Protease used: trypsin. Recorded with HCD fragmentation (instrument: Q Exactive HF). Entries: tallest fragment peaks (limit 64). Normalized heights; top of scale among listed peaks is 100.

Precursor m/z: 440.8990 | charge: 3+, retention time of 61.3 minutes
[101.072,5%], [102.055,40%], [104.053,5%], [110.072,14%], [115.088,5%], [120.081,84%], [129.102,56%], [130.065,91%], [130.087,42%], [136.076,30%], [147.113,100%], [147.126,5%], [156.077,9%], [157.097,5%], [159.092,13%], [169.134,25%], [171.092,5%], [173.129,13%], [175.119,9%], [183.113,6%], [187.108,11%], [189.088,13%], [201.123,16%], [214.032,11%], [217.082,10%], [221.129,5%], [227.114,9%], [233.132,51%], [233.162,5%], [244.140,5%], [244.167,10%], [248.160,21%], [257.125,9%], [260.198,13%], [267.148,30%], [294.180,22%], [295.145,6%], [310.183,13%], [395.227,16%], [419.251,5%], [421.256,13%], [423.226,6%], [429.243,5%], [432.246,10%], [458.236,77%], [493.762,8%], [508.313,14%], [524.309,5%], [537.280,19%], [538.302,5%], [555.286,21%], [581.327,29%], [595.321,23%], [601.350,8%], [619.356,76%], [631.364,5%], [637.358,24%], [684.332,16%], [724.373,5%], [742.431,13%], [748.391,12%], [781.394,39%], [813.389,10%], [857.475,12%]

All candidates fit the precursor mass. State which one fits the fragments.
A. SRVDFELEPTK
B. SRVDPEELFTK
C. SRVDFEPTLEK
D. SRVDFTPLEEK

Choice B, SRVDPEELFTK. Matches among the b and y ions: 4 for A, 9 for B, 3 for C and 3 for D.

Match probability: 99%
Peak identities: y1 = 147.113 | imm(F) = 120.081 | b4 = 458.236 | y1-H2O = 129.102 | y1-NH3 = 130.087 | imm(E) = 102.055 | y5 = 637.358 | b5 = 555.286 | y2 = 248.160 | b5-H2O = 537.280 | b6 = 684.332 | y3 = 395.227 | y4 = 508.313 | y6-H2O = 748.391 | b2-NH3 = 227.114 | y7-H2O++ = 423.226 | b2 = 244.140